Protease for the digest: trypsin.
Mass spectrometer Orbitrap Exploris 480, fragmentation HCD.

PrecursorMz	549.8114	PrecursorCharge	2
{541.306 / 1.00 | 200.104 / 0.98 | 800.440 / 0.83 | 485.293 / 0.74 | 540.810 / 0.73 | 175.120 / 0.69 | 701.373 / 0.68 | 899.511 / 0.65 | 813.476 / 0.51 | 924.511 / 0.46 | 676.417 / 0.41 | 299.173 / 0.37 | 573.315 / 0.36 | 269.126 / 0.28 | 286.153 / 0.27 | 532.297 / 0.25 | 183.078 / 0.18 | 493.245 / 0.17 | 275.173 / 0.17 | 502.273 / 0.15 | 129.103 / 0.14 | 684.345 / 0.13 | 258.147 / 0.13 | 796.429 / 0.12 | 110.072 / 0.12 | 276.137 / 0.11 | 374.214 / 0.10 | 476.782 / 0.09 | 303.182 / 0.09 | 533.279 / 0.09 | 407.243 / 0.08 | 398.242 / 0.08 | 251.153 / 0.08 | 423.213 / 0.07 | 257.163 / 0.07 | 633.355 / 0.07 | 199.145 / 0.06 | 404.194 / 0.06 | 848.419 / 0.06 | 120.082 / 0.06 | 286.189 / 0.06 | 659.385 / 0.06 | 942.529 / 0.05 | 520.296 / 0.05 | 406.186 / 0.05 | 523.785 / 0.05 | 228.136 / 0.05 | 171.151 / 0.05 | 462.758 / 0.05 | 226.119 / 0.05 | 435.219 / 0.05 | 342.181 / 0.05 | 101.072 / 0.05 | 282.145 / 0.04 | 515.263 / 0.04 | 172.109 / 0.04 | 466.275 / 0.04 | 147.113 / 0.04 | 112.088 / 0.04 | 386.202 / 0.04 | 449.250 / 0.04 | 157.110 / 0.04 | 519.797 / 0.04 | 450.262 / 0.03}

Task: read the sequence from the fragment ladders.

The precursor, m/z 549.8114 with charge state 2+, has neutral mass 1097.608 Da.

y series | from C-terminus | start H2O + H+ (19.018):
y1 175.120: +156.102 = R
y? 303.182: +128.062 = possibly Q, or A + G
y? 374.214: +71.032 = A
y? 502.273: +128.059 = Q
y? 573.315: +71.042 = A
y? 701.373: +128.058 = Q
y? 800.440: +99.067 = V
y? 899.511: +99.071 = V
From the last y ion up to MH+: 199.10 = possibly A + Q

From a start of one proton (1.007), the b ions read from the N-terminal end:
b2 200.104: +199.097 = possibly A + Q
b3 299.173: +99.069 = V
b4 398.242: +99.069 = V
b? 796.429: +398.187 = residues not identified by this step
The whole peptide (MH+ - H2O) lies 284.18 above the last b ion, matching possibly Q + R

Reading, N- to C-terminus: (199.097 Da)VVQAQA(128.062 Da)R (unresolved stretches are given as masses).

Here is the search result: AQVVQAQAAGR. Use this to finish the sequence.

AQ accounts for the 199.097 gap (calc. 199.096).
AG accounts for the 128.062 gap (calc. 128.059).
Total: 1097.594 Da calculated, 1097.608 Da from the precursor.

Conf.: near certain
Marked peaks: 200.104 -> b2, 800.440 -> y8, 175.120 -> y1, 701.373 -> y7, 899.511 -> y9, 299.173 -> b3, 573.315 -> y6, 286.153 -> y3-NH3, 183.078 -> b2-NH3, 502.273 -> y5, 684.345 -> y7-NH3, 796.429 -> b8, 374.214 -> y4, 303.182 -> y3, 398.242 -> b4, 199.145 -> VV internal, 228.136 -> QV internal, 171.151 -> VV-CO internal, 342.181 -> AQAA internal, 101.072 -> imm. Q, 282.145 -> b3-NH3, 172.109 -> a2, 112.088 -> imm. R-NH3, 157.110 -> y1-H2O, 450.262 -> y9²⁺
Likely also present: ERHPIYKR, charge 2, m/z 549.81; its peaks: 423.213 -> b3, 676.417 -> y5, 813.476 -> y6, 924.511 -> b7